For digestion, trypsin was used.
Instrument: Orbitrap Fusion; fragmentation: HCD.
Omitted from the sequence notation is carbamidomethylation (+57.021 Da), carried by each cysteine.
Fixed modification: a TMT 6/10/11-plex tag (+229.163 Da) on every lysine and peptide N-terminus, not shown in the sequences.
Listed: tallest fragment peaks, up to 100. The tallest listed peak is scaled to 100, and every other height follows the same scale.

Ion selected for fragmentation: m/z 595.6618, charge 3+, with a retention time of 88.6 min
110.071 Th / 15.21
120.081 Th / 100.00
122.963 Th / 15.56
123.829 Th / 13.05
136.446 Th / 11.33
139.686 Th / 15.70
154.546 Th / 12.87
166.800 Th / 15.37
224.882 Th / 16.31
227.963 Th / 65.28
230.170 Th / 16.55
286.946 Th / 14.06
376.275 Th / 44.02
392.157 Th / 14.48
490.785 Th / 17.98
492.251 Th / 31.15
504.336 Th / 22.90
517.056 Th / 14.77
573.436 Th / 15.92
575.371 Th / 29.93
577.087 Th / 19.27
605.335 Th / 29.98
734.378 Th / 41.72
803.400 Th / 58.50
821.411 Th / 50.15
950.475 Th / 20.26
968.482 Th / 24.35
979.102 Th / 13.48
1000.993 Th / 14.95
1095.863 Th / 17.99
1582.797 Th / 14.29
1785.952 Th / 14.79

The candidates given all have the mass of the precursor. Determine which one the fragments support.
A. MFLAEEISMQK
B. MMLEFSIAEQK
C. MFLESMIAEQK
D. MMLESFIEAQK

Candidate D: MMLESFIEAQK. Counting the matched b and y ions gives 3 for A, 6 for B, 3 for C and 8 for D.

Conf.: very high, 99%
Peak assignments:
| m/z | ion |
|---|---|
| 120.081 | immonium F |
| 230.170 | cleaved tag |
| 376.275 | y1 |
| 492.251 | b2 |
| 504.336 | y2 |
| 575.371 | y3 |
| 605.335 | b3 |
| 734.378 | b4 |
| 803.400 | b5-H2O |
| 821.411 | b5 |
| 950.475 | b6-H2O |
| 968.482 | b6 |